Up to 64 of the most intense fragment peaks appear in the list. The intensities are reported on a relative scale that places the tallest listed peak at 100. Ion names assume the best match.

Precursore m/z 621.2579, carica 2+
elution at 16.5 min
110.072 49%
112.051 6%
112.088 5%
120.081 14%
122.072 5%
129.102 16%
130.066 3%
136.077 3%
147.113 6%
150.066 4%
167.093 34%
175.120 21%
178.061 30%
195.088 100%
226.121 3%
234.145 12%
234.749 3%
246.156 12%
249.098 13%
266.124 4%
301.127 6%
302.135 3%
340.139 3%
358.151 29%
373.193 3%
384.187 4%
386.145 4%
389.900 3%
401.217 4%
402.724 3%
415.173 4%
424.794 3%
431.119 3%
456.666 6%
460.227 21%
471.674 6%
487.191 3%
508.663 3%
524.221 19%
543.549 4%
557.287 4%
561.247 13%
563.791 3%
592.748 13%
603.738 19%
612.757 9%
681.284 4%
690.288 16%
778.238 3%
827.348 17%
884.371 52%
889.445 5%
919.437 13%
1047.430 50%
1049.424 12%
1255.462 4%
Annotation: immonium H = 110.072, immonium R-NH3 = 112.088, immonium Y = 136.077, a2 = 167.093, y1 = 175.120, b2 = 195.088, b3-H2O = 340.139, b3 = 358.151, y3-NH3 = 384.187, y3 = 401.217, b4 = 415.173, int. YGHE = 487.191, y8++ = 524.221, y4 = 561.247, y9++ = 592.748, y5 = 690.288, y6 = 827.348, y7 = 884.371, y8 = 1047.430
Putative peptide: GHYGHEC[Carbamidomethyl]PER (99%)
Modifications: carbamidomethylation on C7
Molecular formula: C51H72N18O17S
Share of listed intensity explained: 61%
Bonds covered: 8 of 9
Protein: Zinc finger CCHC domain-containing protein 7 (ZCCHC7, Q8N3Z6)
Location: 357-366
Precursor neutral mass: 1240.501 Da

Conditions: Species: Homo sapiens. The sample: material: cells; extract: HLA class I bound peptides (immunoprecipitation); fraction: SCX fraction 3. The peptide ions were fragmented by HCD.